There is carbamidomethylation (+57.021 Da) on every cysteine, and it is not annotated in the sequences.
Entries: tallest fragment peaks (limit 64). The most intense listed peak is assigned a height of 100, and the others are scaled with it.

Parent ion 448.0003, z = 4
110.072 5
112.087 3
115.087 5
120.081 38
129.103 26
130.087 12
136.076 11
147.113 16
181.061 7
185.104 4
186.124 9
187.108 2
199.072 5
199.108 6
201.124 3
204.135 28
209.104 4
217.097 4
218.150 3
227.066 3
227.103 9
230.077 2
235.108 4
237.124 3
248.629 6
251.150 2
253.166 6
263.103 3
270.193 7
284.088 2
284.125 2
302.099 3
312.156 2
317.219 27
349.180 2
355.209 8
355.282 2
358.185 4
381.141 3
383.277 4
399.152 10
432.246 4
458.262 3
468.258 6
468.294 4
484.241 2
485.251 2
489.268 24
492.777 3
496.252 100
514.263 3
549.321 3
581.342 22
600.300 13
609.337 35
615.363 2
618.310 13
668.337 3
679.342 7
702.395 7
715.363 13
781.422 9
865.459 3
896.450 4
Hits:
1) DLLDDILPLLYQETK, probability 0.55
2) EAVLDAQFLVLASDLGK, probability 0.20
Ion assignments, taking the likeliest candidate: 147.113 = y1 +K; 668.337 = y5; 781.422 = y6 +L; 129.103 = y1-H2O; 130.087 = y1-NH3; 201.124 = a2; 136.076 = Imm-Y
Another precursor seems to contribute: FDNTYSFIHAK, 3+, precursor 448.22. Ions: 218.150 = y2; 263.103 = b2; 355.209 = y3; 468.294 = y4; 615.363 = y5; 702.395 = y6; 865.459 = y7

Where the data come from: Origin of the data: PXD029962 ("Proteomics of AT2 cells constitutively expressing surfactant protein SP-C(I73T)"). Organism(s): Mus musculus. Proteins were digested with trypsin. Fragmentation: HCD; instrument: Q Exactive HF.